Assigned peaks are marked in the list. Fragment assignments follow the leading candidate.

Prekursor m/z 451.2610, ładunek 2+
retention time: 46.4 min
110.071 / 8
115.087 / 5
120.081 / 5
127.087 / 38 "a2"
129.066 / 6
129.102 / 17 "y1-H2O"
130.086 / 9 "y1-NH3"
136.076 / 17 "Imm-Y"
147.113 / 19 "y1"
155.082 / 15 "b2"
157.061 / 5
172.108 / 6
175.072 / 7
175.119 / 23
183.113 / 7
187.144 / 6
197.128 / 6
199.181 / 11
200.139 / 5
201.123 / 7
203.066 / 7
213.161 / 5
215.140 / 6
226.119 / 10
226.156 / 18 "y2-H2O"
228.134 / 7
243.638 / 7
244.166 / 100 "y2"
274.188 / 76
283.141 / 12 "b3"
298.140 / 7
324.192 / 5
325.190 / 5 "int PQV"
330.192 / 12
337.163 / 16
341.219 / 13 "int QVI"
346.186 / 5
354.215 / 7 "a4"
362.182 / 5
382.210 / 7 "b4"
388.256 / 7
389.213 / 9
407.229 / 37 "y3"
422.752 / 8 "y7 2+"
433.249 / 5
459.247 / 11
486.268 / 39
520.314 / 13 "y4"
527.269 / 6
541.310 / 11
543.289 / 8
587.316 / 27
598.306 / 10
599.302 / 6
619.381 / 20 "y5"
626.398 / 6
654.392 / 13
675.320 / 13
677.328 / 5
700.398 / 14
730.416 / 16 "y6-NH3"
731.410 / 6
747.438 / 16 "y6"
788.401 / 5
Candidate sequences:
- GPQVIYPK (99%)
Explained intensity: 45%
Backbone bonds with an ion: 7 of 7
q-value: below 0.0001
Source protein: tRNA (adenine(58)-N(1))-methyltransferase TrmI (trmI, P9WFZ1)
Precursor neutral mass: 900.507 Da
Probable co-eluting peptide: ARIEAIVASGAHR/3 at m/z 450.93, with y1 175.119, y5 527.269, b5 541.310, y6 598.306, b6 654.392

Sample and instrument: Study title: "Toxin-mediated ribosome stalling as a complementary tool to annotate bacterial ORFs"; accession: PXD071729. The sample was taken from Mycobacterium tuberculosis H37Rv. Proteolysis: trypsin. Instrument for these spectra: Orbitrap Eclipse.